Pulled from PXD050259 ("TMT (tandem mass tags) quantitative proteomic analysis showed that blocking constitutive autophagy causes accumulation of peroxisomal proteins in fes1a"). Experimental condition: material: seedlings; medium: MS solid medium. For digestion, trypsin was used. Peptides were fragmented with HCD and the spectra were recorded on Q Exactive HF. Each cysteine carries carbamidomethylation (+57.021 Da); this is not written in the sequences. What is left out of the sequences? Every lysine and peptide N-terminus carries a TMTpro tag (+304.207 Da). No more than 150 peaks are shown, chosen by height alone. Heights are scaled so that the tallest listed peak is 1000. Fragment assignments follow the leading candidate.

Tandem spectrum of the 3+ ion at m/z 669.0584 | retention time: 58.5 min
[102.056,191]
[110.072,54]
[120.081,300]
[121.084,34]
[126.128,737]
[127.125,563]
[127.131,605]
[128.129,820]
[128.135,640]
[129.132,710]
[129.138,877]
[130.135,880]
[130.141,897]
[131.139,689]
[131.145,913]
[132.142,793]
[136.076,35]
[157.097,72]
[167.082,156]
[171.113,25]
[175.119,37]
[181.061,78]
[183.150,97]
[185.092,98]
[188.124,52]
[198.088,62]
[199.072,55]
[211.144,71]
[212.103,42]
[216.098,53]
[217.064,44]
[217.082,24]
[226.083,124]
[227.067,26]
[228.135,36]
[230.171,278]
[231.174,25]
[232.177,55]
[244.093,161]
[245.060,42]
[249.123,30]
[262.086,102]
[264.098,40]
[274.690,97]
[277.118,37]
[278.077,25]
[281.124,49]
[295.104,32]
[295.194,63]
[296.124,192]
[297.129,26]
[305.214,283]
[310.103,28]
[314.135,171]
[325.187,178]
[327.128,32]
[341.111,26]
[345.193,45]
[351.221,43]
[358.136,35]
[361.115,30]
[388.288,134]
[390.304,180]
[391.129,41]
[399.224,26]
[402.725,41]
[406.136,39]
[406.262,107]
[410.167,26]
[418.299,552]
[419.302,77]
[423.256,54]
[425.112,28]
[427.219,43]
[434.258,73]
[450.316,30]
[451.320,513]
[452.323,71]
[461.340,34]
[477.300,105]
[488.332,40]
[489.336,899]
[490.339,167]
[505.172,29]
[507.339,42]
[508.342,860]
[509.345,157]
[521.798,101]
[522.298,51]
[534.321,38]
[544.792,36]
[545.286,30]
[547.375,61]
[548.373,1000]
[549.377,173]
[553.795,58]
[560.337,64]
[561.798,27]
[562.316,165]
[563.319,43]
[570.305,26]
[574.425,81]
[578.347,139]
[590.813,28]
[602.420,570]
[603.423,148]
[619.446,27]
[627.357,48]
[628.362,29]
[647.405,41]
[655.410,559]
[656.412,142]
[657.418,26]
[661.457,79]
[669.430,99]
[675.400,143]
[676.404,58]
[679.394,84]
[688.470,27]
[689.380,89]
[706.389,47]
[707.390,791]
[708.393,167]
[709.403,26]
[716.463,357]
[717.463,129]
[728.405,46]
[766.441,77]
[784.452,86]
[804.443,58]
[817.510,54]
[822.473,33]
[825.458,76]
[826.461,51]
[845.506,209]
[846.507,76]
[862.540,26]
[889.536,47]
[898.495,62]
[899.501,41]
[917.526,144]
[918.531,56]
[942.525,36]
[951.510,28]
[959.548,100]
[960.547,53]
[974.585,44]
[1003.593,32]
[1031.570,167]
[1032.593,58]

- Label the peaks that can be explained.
  m/z 102.056: imm(E)
m/z 126.128: reporter ion
m/z 127.125: reporter ion
m/z 127.131: reporter ion
m/z 128.129: reporter ion
m/z 128.135: reporter ion
m/z 129.132: reporter ion
m/z 129.138: reporter ion
m/z 130.135: reporter ion
m/z 130.141: reporter ion
m/z 131.139: reporter ion
m/z 131.145: reporter ion
m/z 132.142: reporter ion
m/z 274.690: y(2)++
m/z 296.124: PSE-H2O internal
m/z 297.129: PSE-H2O internal iso1
m/z 305.214: whole tag
m/z 314.135: PSE internal
m/z 325.187: PLN internal
m/z 406.262: b(1)
m/z 427.219: PSEL internal
m/z 451.320: y(1)
m/z 452.323: y(1) iso1
m/z 477.300: b(2)
m/z 548.373: y(2)
m/z 549.377: y(2) iso1
m/z 560.337: b(3)-H2O
m/z 578.347: b(3)
m/z 661.457: y(3)
m/z 679.394: a(4)
m/z 689.380: b(4)-H2O
m/z 707.390: b(4)
m/z 708.393: b(4) iso1
m/z 709.403: b(4) iso2
m/z 804.443: b(5)
m/z 889.536: a(6)
m/z 917.526: b(6)
m/z 918.531: b(6) iso1
m/z 974.585: y(6)
m/z 1031.570: b(7)

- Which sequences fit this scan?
  - TATEPLNPSELPK [strong]

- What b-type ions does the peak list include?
  b1, b2, b3, b4, b5, b6 and b7.

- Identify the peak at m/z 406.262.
  That peak, m/z 406.262, is b(1): the first residue (T), charge 1+.

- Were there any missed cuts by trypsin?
  No missed cleavages.

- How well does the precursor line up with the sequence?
  The error is +7.2 ppm, given a calculated m/z of 669.0536.